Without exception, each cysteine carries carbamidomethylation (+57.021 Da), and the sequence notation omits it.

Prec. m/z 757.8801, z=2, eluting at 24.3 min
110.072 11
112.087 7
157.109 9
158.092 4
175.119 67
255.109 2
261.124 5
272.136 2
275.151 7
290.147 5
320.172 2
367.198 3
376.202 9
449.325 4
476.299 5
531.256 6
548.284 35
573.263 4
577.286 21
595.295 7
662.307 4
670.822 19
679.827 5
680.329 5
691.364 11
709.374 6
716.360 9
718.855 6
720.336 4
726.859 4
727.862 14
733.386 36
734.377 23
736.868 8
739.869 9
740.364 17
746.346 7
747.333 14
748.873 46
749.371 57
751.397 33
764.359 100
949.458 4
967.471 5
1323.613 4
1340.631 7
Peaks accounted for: 175.119 = y1 +R; 290.147 = y2 +D; 751.397 = y6; 376.202 = y6++; 967.471 = y8 +TD; 679.827 = y11++ +YID; 320.172 = b2 +RY; 548.284 = b4 +ID; 764.359 = b6 +TD; 1340.631 = b11; 670.822 = b11++; 157.109 = y1-H2O; 158.092 = y1-NH3; 272.136 = y2-H2O; 733.386 = y6-H2O; 734.377 = y6-NH3; 367.198 = y6-H2O++; 949.458 = y8-H2O; 531.256 = b4-NH3; 746.346 = b6-H2O; 747.333 = b6-NH3; 1323.613 = b11-NH3; 662.307 = b11-NH3++; 748.873 = p-H2O++; 749.371 = p-NH3++; 577.286 = int PAHRD; 110.072 = Imm-H; 112.087 = Imm-R-NH3; 680.329 = y11++ 13C
Top candidate: RYIDTDPAHRDR
Match confidence: confident, 99%
Elemental formula: C63H99N23O21
Precursor mass error: +4.7 ppm
Share of listed intensity explained: 82%
Bonds covered: 6 of 11
Observed mass: 1513.746 Da

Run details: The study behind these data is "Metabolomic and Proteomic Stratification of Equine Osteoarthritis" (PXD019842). The sample derives from Equus caballus. Conditions of this sample: material: synovial fluid; extract: ProteoMiner depleted. The digesting enzyme was trypsin. The instrument used was Q Exactive.